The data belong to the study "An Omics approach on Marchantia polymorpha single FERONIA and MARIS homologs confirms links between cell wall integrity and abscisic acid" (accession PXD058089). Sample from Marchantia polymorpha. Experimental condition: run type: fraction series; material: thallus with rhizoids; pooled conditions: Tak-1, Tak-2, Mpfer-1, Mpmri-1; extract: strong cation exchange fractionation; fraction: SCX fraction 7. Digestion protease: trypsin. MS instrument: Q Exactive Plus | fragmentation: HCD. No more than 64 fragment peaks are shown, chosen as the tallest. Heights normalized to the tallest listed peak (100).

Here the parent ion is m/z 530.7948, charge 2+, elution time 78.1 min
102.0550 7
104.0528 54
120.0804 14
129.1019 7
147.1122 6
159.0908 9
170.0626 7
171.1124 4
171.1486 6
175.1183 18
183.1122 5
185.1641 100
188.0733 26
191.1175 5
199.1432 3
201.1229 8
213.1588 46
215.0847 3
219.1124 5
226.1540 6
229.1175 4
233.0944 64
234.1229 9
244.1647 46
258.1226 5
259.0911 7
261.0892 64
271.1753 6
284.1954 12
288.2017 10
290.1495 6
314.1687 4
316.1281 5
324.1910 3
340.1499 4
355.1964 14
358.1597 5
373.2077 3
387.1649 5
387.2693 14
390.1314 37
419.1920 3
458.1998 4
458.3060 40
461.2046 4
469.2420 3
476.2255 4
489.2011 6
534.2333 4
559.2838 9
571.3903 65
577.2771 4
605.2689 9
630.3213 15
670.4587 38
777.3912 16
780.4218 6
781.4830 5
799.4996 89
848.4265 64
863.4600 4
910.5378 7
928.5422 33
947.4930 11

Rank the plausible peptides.
IVAFAWEPK (secure)

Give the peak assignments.
147.1122 = y1, 244.1647 = y2, 373.2077 = y3, 559.2838 = y4, 630.3213 = y5, 777.3912 = y6, 848.4265 = y7, 947.4930 = y8, 213.1588 = b2, 284.1954 = b3, 129.1019 = y1-H2O, 226.1540 = y2-H2O, 355.1964 = y3-H2O, 185.1641 = a2, 290.1495 = int. AFA, 387.1649 = int. AWE, 476.2255 = int. AFAW, 534.2333 = int. FAWE, 102.0550 = imm. E, 120.0804 = imm. F, 159.0908 = imm. W

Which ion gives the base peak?
The ion a2 gives the peak at m/z 185.1641; it corresponds to the first 2 residues (IV), charge 1+, minus CO.

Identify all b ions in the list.
b2 and b3.

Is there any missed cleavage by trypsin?
No.